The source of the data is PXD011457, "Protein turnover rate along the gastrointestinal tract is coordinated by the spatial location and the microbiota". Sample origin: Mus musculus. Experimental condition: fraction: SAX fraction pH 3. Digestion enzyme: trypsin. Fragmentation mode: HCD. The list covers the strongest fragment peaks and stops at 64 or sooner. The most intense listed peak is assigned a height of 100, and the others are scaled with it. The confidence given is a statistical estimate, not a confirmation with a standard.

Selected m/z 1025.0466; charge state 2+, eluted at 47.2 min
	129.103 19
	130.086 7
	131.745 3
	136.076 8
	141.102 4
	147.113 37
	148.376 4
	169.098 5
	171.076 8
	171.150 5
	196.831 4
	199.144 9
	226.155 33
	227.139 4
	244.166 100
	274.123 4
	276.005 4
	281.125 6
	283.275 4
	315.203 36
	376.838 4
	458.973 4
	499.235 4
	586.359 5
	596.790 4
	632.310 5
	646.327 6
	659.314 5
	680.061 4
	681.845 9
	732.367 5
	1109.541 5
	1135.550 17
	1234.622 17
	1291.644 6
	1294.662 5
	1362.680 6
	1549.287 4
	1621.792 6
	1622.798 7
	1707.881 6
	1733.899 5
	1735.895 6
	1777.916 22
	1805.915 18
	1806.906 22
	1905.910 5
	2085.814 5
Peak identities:
147.113  y(1) +K
244.166  y(2) +P
315.203  y(3) +A
586.359  y(6) +SAL
199.144  b(2) +VV
1135.550  b(10)
1234.622  b(11) +V
1291.644  b(12) +G
646.327  b(12)²⁺
1362.680  b(13) +A
681.845  b(13)²⁺
732.367  b(14)²⁺ +T
1621.792  b(16) +SA
1805.915  b(18) +LA
129.103  y(1)-H2O
130.086  y(1)-NH3
226.155  y(2)-H2O
227.139  y(2)-NH3
171.150  a(2)
1777.916  a(18)
141.102  internal AP-CO
169.098  internal AP
136.076  immonium Y
1622.798  b(16) 13C
1806.906  b(18) 13C
Possible peptides:
#1 VVYLRC(cam)TGGEVGATSALAPK (almost certain)
Modifications: carbamidomethylation on C6 | Theoretical neutral mass: 2048.0725 Da | Backbone bonds with an ion: 10 of 19 | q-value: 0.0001 | From protein: Large ribosomal subunit protein uL11 (Rpl12, P35979) | Organism: Mus musculus | Neutral mass: 2048.079 Da | Order not fixed by the main ion series: Y3-E10, S15-A16